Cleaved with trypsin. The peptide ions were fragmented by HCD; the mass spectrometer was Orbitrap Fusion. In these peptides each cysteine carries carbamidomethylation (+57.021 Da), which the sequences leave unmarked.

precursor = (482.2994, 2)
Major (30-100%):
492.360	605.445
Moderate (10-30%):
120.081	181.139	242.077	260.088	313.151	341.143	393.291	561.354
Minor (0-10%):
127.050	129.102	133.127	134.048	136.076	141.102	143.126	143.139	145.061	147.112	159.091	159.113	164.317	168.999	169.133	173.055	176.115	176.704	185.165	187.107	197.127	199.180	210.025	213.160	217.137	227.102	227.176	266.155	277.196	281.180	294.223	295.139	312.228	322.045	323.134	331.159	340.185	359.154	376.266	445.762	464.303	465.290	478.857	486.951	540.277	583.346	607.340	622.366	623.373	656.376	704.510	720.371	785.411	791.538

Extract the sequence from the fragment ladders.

Neutral precursor mass: 962.584 Da, from m/z 482.2994 at charge 2+.

Beginning at water plus a proton (19.018), read the y ions from the C-terminus:
y1 181.139: +162.121 = R(+6.02)
y2 294.223: +113.084 = L/I
y3 393.291: +99.068 = V
y4 492.360: +99.069 = V
y5 605.445: +113.085 = L/I
y6 704.510: +99.065 = V
y7 791.538: +87.028 = S
From the last y ion up to MH+: 172.05 = a gap that could be D + G

b series, N-terminal residue first, counted from a proton (1.007):
b2 173.055: +172.048 = a gap that could be D + G
b3 260.088: +87.033 = S
b4 359.154: +99.066 = V

From these steps alone: [gap 172.048]SVLVVLR[+6.0201]. Any L could be I.

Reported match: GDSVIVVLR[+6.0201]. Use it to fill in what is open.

172.048 = GD (calculated 172.048)
The whole peptide comes to 962.586 Da, against 962.584 measured.

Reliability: secure, 99%
Labelled peaks: {"605.45": "y5", "492.36": "y4", "393.29": "y3", "242.08": "b3-H2O", "181.14": "y1", "260.09": "b3", "341.14": "b4-H2O", "159.11": "internal-SV-CO", "791.54": "y7", "704.51": "y6", "185.17": "internal-VI-CO", "213.16": "internal-VI", "173.06": "b2", "277.20": "y2-NH3", "294.22": "y2", "312.23": "internal-VIV", "376.27": "y3-NH3", "331.16": "a4", "359.15": "b4", "187.11": "internal-SV", "145.06": "a2"}